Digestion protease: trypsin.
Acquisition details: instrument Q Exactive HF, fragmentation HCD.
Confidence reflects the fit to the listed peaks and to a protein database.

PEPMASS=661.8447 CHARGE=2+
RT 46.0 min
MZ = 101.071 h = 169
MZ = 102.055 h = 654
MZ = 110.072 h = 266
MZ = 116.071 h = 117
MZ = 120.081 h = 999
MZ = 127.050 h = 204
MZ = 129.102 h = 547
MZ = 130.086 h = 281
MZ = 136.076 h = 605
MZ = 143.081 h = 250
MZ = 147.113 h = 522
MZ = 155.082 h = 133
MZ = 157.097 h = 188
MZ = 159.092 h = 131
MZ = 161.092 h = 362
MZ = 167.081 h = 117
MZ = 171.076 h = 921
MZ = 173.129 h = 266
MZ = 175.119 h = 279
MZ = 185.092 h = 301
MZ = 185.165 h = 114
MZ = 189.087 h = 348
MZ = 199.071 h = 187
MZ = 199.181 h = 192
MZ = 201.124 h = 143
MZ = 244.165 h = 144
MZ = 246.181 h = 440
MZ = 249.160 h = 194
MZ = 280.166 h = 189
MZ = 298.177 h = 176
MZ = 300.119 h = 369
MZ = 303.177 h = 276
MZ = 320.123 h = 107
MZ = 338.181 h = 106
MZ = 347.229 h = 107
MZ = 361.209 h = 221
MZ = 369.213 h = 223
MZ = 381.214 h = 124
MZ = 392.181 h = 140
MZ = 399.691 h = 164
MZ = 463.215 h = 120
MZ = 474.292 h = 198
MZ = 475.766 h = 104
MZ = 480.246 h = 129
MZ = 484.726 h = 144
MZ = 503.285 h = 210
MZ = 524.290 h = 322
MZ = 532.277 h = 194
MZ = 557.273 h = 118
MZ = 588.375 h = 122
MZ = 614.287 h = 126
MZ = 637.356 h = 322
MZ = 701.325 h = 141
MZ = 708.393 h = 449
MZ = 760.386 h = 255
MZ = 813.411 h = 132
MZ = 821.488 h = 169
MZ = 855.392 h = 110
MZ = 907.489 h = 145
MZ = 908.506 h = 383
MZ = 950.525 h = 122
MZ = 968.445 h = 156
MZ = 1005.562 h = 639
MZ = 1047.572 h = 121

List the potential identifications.
TSEPSLAYIDVK
Est. probability: 99%

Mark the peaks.
102.055: Imm-E
129.102: y1-18
130.086: y1-17
136.076: Imm-Y
147.113: y1
161.092: a2
171.076: b2-18
189.087: b2
246.181: y2
280.166: PSL-18 internal
298.177: PSL internal
300.119: b3-18
361.209: y3
369.213: PSLA internal
392.181: YID internal
474.292: y4
503.285: y9^2
532.277: PSLAY internal
637.356: y5
708.393: y6
908.506: y8
1005.562: y9